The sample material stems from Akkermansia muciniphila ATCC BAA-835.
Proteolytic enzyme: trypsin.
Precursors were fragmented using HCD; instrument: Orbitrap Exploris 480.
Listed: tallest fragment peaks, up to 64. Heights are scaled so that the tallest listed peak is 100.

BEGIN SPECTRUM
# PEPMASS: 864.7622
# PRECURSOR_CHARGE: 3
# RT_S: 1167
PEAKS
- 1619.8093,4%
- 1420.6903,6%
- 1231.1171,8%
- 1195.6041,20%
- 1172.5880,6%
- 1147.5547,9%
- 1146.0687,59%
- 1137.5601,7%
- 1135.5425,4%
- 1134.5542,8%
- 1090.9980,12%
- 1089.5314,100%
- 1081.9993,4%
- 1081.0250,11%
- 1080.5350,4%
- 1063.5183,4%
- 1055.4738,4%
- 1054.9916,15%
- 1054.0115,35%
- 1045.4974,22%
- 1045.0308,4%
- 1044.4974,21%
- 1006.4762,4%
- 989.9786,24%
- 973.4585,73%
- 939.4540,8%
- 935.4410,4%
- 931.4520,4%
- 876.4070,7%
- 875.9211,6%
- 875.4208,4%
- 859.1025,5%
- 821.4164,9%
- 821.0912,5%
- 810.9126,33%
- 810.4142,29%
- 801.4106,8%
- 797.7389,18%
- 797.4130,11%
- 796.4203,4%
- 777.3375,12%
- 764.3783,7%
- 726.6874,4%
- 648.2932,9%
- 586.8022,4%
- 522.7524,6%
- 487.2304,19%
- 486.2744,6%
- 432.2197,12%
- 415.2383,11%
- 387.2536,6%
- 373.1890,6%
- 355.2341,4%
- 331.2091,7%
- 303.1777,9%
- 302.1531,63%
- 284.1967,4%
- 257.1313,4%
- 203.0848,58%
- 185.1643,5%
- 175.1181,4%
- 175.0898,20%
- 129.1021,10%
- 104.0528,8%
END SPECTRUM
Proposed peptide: MAVIAQTQERYEKAPVETDEQR
P(correct): 99%
Modified residues: none | Chemical formula: C109H178N32O39S | Theoretical neutral mass: 2591.2650 Da | Error: -0.1 ppm | Share of listed intensity explained: 81% | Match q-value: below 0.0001 | From protein: Tetratricopeptide TPR_2 repeat protein (Amuc_0544, B2UP12) | Organism: Akkermansia muciniphila
Peaks accounted for: 1089.5314 -> y18^2, 973.4585 -> y8, 302.1531 -> b3, 1146.0687 -> y19^2, 203.0848 -> b2, 1054.0115 -> y17^2, 810.9126 -> b14^2 M+1, 810.4142 -> b14^2, 989.9786 -> y16^2, 1045.4974 -> y17-NH3^2, 1044.4974 -> y9, 175.0898 -> a2, 1195.6041 -> y20^2, 487.2304 -> y8^2, 432.2197 -> y3, 777.3375 -> y6, 1081.0250 -> b19^2, 415.2383 -> b4, 303.1777 -> y2, 648.2932 -> y5, 939.4540 -> y15^2, 1231.1171 -> y21^2, 801.4106 -> b14-H2O^2, 104.0528 -> imm M, 764.3783 -> y19^3, 876.4070 -> y7, 1137.5601 -> y19-NH3^2, 522.7524 -> y9^2, 1420.6903 -> b12, 1172.5880 -> y10, 875.9211 -> y14^2 M+1, 486.2744 -> b5, 875.4208 -> y14^2, 1619.8093 -> b14, 175.1181 -> y1, 284.1967 -> int(AVI), 355.2341 -> int(AVIA), 586.8022 -> y10^2